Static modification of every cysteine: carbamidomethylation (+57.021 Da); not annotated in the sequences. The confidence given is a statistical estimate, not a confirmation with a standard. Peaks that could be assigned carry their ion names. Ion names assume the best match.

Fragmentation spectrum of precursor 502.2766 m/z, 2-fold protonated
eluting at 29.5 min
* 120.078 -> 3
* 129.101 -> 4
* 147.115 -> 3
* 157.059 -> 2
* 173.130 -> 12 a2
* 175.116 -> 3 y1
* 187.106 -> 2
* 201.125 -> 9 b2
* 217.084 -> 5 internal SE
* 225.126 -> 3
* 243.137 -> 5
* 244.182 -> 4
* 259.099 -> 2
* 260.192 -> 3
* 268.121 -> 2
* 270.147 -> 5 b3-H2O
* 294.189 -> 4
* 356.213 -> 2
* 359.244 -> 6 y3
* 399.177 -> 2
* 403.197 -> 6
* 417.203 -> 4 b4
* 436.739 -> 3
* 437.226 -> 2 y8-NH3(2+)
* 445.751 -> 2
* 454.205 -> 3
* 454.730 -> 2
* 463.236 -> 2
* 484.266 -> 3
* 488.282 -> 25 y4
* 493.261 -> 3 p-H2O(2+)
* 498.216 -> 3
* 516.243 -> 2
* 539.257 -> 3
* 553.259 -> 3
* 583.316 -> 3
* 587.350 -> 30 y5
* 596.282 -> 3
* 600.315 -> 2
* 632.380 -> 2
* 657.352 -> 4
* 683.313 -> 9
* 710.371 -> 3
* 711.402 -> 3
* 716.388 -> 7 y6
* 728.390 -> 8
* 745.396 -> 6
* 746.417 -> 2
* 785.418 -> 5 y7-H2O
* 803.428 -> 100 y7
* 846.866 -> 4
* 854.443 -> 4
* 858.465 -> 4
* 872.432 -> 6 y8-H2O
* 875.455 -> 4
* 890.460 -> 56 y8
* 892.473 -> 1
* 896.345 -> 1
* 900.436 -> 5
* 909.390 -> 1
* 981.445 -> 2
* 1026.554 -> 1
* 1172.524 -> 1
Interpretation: LSSEVEALR (99%)
Mods: none | Chemical formula: C42H74N12O16 | Precursor mass error: +4.1 ppm | Backbone bonds with an ion: 7 of 8 | Taxon: Homo sapiens | Measured neutral mass: 1002.539 Da | Order taken from the database: A7-L8

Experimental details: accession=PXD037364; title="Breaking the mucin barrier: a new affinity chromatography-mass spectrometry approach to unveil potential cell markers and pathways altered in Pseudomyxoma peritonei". The study covers Homo sapiens and Trypanosoma cruzi cruzi. The digest was prepared with trypsin. The instrument was TripleTOF 6600.